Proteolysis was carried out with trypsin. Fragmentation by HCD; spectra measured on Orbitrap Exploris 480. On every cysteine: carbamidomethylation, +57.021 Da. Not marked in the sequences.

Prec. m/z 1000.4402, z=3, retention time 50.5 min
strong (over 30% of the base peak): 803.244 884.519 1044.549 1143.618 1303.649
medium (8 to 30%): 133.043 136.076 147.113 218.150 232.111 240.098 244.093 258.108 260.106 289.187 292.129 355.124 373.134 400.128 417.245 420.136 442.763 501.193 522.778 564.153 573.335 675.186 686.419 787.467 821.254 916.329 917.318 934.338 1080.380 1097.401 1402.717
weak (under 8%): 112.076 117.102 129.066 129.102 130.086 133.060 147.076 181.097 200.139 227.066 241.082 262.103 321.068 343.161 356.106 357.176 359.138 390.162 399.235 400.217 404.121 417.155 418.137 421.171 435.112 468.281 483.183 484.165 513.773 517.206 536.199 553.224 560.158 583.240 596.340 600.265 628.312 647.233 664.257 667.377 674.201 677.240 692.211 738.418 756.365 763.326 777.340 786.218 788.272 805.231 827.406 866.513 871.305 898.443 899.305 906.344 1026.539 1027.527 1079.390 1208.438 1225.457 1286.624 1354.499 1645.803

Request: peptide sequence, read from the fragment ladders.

Precursor: m/z 1000.4402; charge: 3+; neutral mass: 2998.299 Da.

We read the y series from the C-terminus, starting from water plus a proton (19.018):
y1 147.113: +128.095 = K
y2 218.150: +71.037 = A
y3 289.187: +71.037 = A
y4 417.245: +128.058 = Q
y ion 573.335: +156.090 = a gap (could be R, or G + V, in either order)
y ion 686.419: +113.084 = L/I
y ion 787.467: +101.048 = T
y ion 884.519: +97.052 = P
y ion 1044.549: +160.030 = C(+57.02)
y ion 1143.618: +99.069 = V
y ion 1303.649: +160.031 = C(+57.02)
y ion 1402.717: +99.068 = V
y ion 1645.803: +243.086 = a gap (could be D + Q, or E + N, or G + W, in either order)
Beyond the last y ion, up to the whole peptide (MH+): 1353.50 = an unread stretch

From the N-terminus, the b series, with one proton (1.007) as its origin:
b2 258.108: +257.101 = a gap (could be A + W, or C(+57.02) + P, or E + Q, in either order)
b3 418.137: +160.029 = C(+57.02)
b5 692.211: +274.074 = a gap (could be C(+57.02) + N, in either order)
b6 821.254: +129.043 = E
b7 934.338: +113.084 = L/I
b8 1097.401: +163.063 = Y
b9 1225.457: +128.056 = Q
b10 1354.499: +129.042 = E

Together the steps give <gap 257.101>C<gap 274.074>ELYQE<gap 243.086>VCVCPTL<gap 156.090>QAAK, with each open stretch written as its mass. Each L may be isoleucine.

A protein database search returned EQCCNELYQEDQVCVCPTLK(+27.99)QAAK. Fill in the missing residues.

EQ accounts for the 257.101 gap (calc. 257.101).
C(+57.02)N accounts for the 274.074 gap (calc. 274.074).
DQ accounts for the 243.086 gap (calc. 243.086).
K(+27.99) accounts for the 156.090 gap (calc. 156.090).
Total: 2998.293 Da calculated, 2998.299 Da from the precursor.

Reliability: 0.90
Peak labels: 147.113 is y1 +K | 218.150 is y2 +A | 289.187 is y3 +A | 417.245 is y4 +Q | 573.335 is y5 +K(+27.99) | 686.419 is y6 +L | 787.467 is y7 +T | 884.519 is y8 +P | 442.763 is y8^2 | 1044.549 is y9 +C | 522.778 is y9^2 | 1143.618 is y10 +V | 1303.649 is y11 +C | 1402.717 is y12 +V | 1645.803 is y14 +DQ | 258.108 is b2 +EQ | 418.137 is b3 +C | 692.211 is b5 +CN | 821.254 is b6 +E | 934.338 is b7 +L | 1097.401 is b8 +Y | 1225.457 is b9 +Q | 1354.499 is b10 +E | 129.102 is y1-18 | 130.086 is y1-17 | 200.139 is y2-18 | 399.235 is y4-18 | 400.217 is y4-17 | 866.513 is y8-18 | 1026.539 is y9-18 | 1027.527 is y9-17 | 513.773 is y9-18^2 | 1286.624 is y11-17 | 240.098 is b2-18 | 241.082 is b2-17 | 400.128 is b3-18 | 560.158 is b4-18 | 674.201 is b5-18 | 675.186 is b5-17 | 803.244 is b6-18 | 916.329 is b7-18 | 917.318 is b7-17 | 1079.390 is b8-18 | 1080.380 is b8-17 | 1208.438 is b9-17 | 906.344 is a7 | 232.111 is VC-28 internal | 244.093 is NE internal | 260.106 is VC internal | 292.129 is YQ internal | 321.068 is CC internal | 343.161 is DQV internal | 355.124 is QED-18 internal | 357.176 is NEL internal | 359.138 is CPT internal | 373.134 is QED internal | 404.121 is CNE internal | 420.136 is CVC internal | 421.171 is YQE internal | 435.112 is CCN internal | 468.281 is PTLK(+27.99) internal | 501.193 is QEDQ internal | 517.206 is CNEL internal | 536.199 is YQED internal | 564.153 is CCNE internal | 596.340 is PTLK(+27.99)Q internal | 667.377 is PTLK(+27.99)QA internal | 133.043 is Imm-C(cam) | 136.076 is Imm-Y